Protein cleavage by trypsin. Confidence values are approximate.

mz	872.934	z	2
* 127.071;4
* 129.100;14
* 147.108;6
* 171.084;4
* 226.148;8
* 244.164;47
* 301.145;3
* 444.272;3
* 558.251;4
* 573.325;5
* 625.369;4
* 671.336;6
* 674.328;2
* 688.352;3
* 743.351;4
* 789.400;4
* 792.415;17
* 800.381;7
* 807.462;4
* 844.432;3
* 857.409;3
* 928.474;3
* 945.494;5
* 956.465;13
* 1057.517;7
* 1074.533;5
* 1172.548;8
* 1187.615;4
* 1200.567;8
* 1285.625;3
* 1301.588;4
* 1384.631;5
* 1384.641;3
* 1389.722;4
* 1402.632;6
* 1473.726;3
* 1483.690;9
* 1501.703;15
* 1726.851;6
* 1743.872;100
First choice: KGDQEIEGVTN[Deamidated]ETVPK [99%]
Calculated mass: 1743.8527 Da
Share of listed intensity explained: 44%
Cleavages seen: 10 of 15
Residues whose order the peaks leave open: K1-E5, P15-K16
Fragment ions:
* 127.071;4 "unknown"
* 129.100;14 "unknown"
* 147.108;6 "unknown"
* 171.084;4 "unknown"
* 226.148;8 "unknown"
* 244.164;47 "y2+"
* 301.145;3 "unknown"
* 444.272;3 "unknown"
* 558.251;4 "b5+"
* 573.325;5 "y5+"
* 625.369;4 "unknown"
* 671.336;6 "b6+"
* 674.328;2 "unknown"
* 688.352;3 "y6+"
* 743.351;4 "unknown"
* 789.400;4 "y7+"
* 792.415;17 "unknown"
* 800.381;7 "b7+"
* 807.462;4 "unknown"
* 844.432;3 "unknown"
* 857.409;3 "b8+"
* 928.474;3 "a9+"
* 945.494;5 "y9+"
* 956.465;13 "b9+"
* 1057.517;7 "b10+"
* 1074.533;5 "y10+"
* 1172.548;8 "b11+"
* 1187.615;4 "y11+"
* 1200.567;8 "unknown"
* 1285.625;3 "unknown"
* 1301.588;4 "b12+"
* 1384.631;5 "b13-H2O+"
* 1384.641;3 "unknown"
* 1389.722;4 "unknown"
* 1402.632;6 "b13+"
* 1473.726;3 "unknown"
* 1483.690;9 "b14-H2O+"
* 1501.703;15 "b14+"
* 1726.851;6 "unknown"
* 1743.872;100 "unknown"